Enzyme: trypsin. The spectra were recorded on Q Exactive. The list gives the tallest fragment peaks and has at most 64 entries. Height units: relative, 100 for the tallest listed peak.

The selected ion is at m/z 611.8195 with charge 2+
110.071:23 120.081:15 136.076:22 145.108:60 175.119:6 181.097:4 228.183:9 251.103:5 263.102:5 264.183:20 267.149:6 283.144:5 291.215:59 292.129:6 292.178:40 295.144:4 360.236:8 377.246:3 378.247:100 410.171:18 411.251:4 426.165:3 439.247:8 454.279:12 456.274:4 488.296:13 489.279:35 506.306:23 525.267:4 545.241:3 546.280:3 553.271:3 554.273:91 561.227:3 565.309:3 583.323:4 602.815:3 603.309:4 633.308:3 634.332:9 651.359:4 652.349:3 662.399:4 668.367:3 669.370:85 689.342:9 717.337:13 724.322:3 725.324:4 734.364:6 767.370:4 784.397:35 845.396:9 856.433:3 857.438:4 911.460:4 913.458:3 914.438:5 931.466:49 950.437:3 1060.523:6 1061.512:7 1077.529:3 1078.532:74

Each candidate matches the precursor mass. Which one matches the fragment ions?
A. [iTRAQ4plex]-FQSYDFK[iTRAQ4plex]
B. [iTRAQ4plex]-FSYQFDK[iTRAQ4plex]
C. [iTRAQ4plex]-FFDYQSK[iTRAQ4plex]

[iTRAQ4plex]-FFDYQSK[iTRAQ4plex], candidate C. b and y ion matches: 3 for A, 3 for B and 11 for C.

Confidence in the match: very high
Fragment matches:
291.215  y1
378.247  y2
506.306  y3
669.370  y4
784.397  y5
931.466  y6
292.178  b1
439.247  b2
554.273  b3
717.337  b4
845.396  b5
360.236  y2-H2O
488.296  y3-H2O
489.279  y3-NH3
651.359  y4-H2O
652.349  y4-NH3
767.370  y5-NH3
913.458  y6-H2O
914.438  y6-NH3
264.183  a1
411.251  a2
689.342  a4
602.815  p-H2O++
603.309  p-NH3++
263.102  int(FD)
292.129  int(YQ)
426.165  int(FDY)
120.081  Imm-F
136.076  Imm-Y
145.108  cleaved tag